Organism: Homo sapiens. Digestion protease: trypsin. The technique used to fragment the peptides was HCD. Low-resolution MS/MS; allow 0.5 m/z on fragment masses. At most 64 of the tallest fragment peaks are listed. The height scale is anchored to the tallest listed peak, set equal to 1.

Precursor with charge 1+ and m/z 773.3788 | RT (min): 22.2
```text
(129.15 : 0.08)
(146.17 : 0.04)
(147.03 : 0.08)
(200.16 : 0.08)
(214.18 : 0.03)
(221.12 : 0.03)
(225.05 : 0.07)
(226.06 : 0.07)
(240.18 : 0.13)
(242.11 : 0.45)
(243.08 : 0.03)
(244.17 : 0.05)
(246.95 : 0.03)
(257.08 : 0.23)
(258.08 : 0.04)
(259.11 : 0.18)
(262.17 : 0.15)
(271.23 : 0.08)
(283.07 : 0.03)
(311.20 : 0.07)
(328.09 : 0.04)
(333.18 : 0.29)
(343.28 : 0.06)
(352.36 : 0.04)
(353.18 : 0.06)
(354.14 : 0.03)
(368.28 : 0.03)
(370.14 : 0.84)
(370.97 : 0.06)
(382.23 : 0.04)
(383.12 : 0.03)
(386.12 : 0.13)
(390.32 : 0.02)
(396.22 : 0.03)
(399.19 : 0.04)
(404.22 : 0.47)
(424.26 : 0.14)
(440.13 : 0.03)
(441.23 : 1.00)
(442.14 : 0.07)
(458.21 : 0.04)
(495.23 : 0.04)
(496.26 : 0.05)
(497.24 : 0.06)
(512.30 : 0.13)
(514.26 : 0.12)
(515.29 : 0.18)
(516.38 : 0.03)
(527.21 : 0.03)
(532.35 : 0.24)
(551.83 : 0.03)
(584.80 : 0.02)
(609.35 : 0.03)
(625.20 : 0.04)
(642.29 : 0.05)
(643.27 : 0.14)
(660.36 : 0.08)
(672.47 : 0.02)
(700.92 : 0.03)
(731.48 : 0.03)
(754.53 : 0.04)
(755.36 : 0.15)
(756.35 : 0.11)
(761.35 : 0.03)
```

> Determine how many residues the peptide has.
Number of residues: 7.

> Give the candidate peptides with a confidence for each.
1. [+42.0106]-AQQAADK (0.99)

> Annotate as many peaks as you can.
147.03: y(1)
242.11: b(2)
262.17: y(2)
333.18: y(3)
370.14: b(3)
370.97: b(3) 13C
386.12: y(4)-H2O
404.22: y(4)
441.23: b(4)
442.14: b(4) 13C
512.30: b(5)
514.26: y(5)-H2O
515.29: y(5)-NH3
516.38: y(5)-NH3 13C
532.35: y(5)
643.27: y(6)-NH3
660.36: y(6)
755.36: precursor-H2O